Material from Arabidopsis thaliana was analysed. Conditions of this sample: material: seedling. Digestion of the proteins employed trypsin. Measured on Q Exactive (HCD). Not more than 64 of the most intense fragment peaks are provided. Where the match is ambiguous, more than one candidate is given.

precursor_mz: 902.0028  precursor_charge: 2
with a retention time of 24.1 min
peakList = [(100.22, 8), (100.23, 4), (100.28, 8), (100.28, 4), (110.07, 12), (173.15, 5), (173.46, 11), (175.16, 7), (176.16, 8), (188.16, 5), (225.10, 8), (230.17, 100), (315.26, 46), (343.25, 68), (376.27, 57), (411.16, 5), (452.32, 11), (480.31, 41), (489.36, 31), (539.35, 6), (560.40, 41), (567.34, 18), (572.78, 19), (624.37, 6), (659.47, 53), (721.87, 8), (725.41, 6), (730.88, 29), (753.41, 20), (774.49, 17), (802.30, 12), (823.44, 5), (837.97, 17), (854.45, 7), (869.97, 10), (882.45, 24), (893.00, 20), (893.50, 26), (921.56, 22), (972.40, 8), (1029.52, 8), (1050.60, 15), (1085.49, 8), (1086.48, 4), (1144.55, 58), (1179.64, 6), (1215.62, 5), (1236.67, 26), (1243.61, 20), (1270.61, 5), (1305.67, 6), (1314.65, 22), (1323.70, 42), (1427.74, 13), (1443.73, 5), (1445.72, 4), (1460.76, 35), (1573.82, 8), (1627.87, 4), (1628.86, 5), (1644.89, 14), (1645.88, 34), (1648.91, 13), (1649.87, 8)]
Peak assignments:
* 376.27 = y1
* 489.36 = y2
* 560.40 = y3
* 659.47 = y4
* 774.49 = y5
* 921.56 = y6
* 1050.60 = y7
* 1179.64 = y8
* 1236.67 = y9
* 1323.70 = y10
* 1460.76 = y11
* 730.88 = y11++
* 343.25 = b1
* 480.31 = b2
* 567.34 = b3
* 624.37 = b4
* 753.41 = b5
* 882.45 = b6
* 1029.52 = b7
* 1144.55 = b8
* 572.78 = b8++
* 1243.61 = b9
* 1314.65 = b10
* 1427.74 = b11
* 1443.73 = y11-NH3
* 721.87 = y11-H2O++
* 315.26 = a1
* 452.32 = a2
* 539.35 = a3
* 725.41 = a5
* 854.45 = a6
* 1215.62 = a9
* 893.00 = precursor-H2O++
* 893.50 = precursor-NH3++
* 225.10 = int. HS
* 411.16 = int. HSGE
* 110.07 = imm. H
* 230.17 = tag ion
Suggested sequence: (+229.16)-IHSGEEFDVALK(+229.16) (confidence 99%)
Modified residues: a TMT 6/10/11-plex tag on the N-terminus and a TMT 6/10/11-plex tag on K12
Precursor mass error: -3.9 ppm
Cleavages seen: 11 of 11
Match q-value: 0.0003
Protein: Thioredoxin-like protein CDSP32, chloroplastic (CDSP32, Q9SGS4)
Location: 78-89
Species: Arabidopsis thaliana
Measured neutral mass: 1801.991 Da